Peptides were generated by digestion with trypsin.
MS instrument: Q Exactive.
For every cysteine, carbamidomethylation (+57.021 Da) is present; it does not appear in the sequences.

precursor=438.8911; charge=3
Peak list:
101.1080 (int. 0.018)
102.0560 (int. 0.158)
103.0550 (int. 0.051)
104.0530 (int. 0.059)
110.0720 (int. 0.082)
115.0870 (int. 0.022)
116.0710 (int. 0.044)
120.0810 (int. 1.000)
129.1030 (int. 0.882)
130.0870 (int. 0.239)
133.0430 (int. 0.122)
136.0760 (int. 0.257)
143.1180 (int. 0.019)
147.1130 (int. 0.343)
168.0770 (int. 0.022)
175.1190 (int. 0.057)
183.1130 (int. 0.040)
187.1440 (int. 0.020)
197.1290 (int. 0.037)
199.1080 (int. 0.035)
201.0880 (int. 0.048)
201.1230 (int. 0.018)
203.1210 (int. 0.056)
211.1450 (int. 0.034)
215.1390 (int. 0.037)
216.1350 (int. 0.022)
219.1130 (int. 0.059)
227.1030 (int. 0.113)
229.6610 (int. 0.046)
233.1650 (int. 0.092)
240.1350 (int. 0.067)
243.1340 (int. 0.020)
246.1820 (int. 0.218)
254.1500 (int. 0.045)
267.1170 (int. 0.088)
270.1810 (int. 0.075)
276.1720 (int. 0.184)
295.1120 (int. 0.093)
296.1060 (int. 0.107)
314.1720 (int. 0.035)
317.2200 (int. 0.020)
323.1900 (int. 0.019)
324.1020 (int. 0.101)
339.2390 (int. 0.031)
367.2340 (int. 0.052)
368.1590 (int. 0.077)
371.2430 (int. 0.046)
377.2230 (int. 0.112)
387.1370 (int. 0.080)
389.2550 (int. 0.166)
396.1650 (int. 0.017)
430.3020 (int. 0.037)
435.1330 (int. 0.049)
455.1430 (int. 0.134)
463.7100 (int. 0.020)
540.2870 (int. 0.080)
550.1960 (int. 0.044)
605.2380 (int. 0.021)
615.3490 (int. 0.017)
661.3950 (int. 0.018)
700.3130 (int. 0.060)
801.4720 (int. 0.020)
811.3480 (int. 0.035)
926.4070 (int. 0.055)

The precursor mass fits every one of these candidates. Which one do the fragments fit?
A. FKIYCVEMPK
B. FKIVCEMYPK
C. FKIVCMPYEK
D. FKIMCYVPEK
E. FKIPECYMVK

Answer: E

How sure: firm
Fragment matches: y(1) = 147.1130; y(2) = 246.1820; y(3) = 377.2230; y(4) = 540.2870; y(5) = 700.3130; y(7) = 926.4070; y(7)++ = 463.7100; b(2) = 276.1720; b(3) = 389.2550; b(5) = 615.3490; y(1)-H2O = 129.1030; y(1)-NH3 = 130.0870; y(6)-H2O = 811.3480; b(3)-H2O = 371.2430; internal-PE-CO = 199.1080; internal-IP = 211.1450; internal-PE = 227.1030; internal-YM-CO = 267.1170; internal-YM = 295.1120; internal-CY-CO = 296.1060; internal-CY = 324.1020; internal-KIP = 339.2390; internal-PEC = 387.1370; internal-CYM = 455.1430; internal-PECY = 550.1960; imm(K) = 101.1080; imm(E) = 102.0560; imm(M) = 104.0530; imm(F) = 120.0810; imm(C(cam)) = 133.0430; imm(Y) = 136.0760